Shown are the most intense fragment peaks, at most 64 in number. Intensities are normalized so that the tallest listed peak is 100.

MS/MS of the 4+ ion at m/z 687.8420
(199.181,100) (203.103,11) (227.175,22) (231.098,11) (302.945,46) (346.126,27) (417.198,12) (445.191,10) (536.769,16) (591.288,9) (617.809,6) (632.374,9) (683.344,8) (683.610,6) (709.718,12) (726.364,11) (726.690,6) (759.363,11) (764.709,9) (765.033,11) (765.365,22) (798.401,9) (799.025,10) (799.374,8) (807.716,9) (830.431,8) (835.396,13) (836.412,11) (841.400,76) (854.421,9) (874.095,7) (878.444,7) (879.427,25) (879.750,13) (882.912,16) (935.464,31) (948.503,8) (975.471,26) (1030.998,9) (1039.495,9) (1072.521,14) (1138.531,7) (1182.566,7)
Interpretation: LITEDVQGKNCLTNFHGMDLTRDK (confidence 90%)
Calculated monoisotopic mass: 2747.3371 Da | Share of listed intensity explained: 61% | Bond coverage: 11 of 23 | Species: Homo sapiens | Precursor neutral mass: 2747.339 Da | Order taken from the database: G8-K9, N10-F15, M18-D19, L20-K24
Fragment ions:
(199.181,100)[a2] (203.103,11)[int(TE-CO)] (227.175,22)[b2] (231.098,11)[int(TE)] (302.945,46)[?] (346.126,27)[int(TED)] (417.198,12)[?] (445.191,10)[int(TEDV)] (536.769,16)[y9²⁺] (591.288,9)[?] (617.809,6)[?] (632.374,9)[y5] (683.344,8)[precursor-H2O⁴⁺] (683.610,6)[?] (709.718,12)[?] (726.364,11)[y19³⁺] (726.690,6)[?] (759.363,11)[?] (764.709,9)[y20³⁺] (765.033,11)[?] (765.365,22)[?] (798.401,9)[?] (799.025,10)[?] (799.374,8)[?] (807.716,9)[y21³⁺] (830.431,8)[?] (835.396,13)[?] (836.412,11)[?] (841.400,76)[y22³⁺] (854.421,9)[?] (874.095,7)[?] (878.444,7)[y7] (879.427,25)[?] (879.750,13)[?] (882.912,16)[y15²⁺] (935.464,31)[y8] (948.503,8)[?] (975.471,26)[y17²⁺] (1030.998,9)[y18-NH3²⁺] (1039.495,9)[y18²⁺] (1072.521,14)[y9] (1138.531,7)[?] (1182.566,7)[?]

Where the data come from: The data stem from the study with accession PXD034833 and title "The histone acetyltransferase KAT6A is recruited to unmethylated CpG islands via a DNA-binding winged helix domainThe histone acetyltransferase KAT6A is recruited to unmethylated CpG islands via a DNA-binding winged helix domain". The biological source of the sample is Homo sapiens. enzyme=trypsin. Instrument: Q Exactive HF, HCD.